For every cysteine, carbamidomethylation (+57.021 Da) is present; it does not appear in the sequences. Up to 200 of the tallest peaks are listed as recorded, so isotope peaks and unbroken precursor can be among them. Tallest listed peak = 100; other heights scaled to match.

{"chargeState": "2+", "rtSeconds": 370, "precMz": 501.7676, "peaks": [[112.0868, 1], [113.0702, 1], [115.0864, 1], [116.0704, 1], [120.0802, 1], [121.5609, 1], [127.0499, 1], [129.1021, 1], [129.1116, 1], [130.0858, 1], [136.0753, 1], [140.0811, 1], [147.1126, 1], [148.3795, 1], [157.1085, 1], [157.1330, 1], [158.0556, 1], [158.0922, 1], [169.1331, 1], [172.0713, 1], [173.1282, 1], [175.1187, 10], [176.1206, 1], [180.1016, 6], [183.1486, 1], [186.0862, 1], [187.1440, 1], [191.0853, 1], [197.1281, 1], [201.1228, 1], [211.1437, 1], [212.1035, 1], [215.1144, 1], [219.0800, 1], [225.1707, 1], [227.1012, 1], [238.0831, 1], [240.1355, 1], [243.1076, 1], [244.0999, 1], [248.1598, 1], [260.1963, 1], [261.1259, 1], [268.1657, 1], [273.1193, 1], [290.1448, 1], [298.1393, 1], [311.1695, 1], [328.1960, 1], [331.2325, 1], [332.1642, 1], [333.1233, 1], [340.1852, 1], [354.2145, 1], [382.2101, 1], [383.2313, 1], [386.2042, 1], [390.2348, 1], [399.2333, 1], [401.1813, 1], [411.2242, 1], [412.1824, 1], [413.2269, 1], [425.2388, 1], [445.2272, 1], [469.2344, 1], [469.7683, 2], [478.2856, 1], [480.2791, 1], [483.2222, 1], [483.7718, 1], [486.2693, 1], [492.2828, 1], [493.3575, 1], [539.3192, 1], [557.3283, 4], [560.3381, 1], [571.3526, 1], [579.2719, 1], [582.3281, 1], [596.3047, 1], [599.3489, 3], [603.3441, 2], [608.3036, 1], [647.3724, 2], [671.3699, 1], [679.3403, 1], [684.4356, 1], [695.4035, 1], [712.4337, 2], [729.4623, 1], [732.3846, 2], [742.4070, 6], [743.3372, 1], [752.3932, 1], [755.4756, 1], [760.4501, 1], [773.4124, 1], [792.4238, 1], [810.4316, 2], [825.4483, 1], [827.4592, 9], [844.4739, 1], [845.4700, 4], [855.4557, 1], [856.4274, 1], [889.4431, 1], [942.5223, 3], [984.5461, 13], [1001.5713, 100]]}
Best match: LM[+15.9949]ANPEALK
Confidence: fairly high, 90%
Modified residues: oxidation on M2; Chemical formula: C43H75N11O14S; Precursor error: -0.9 ppm; Share of listed intensity explained: 12%; Bond coverage: 7 of 8; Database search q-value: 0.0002; Precursor neutral mass: 1001.521 Da
Fragment assignments: 147.1126 is y1, 260.1963 is y2, 331.2325 is y3, 557.3283 is y5, 671.3699 is y6, 742.4070 is y7, 889.4431 is y8, 445.2272 is y8^2, 261.1259 is b2, 332.1642 is b3, 743.3372 is b7, 856.4274 is b8, 129.1021 is y1-18, 130.0858 is y1-17, 539.3192 is y5-18, 825.4483 is y8-64, 413.2269 is y8-64^2, 197.1281 is b2-64, 268.1657 is b3-64, 382.2101 is b4-64, 608.3036 is b6-64, 679.3403 is b7-64, 792.4238 is b8-64, 469.7683 is prec-64^2

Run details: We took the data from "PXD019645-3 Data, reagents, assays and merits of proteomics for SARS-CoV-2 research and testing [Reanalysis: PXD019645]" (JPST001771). Experimental condition: material: cells. Protease: trypsin. Mass spectrometer: Orbitrap Fusion Lumos.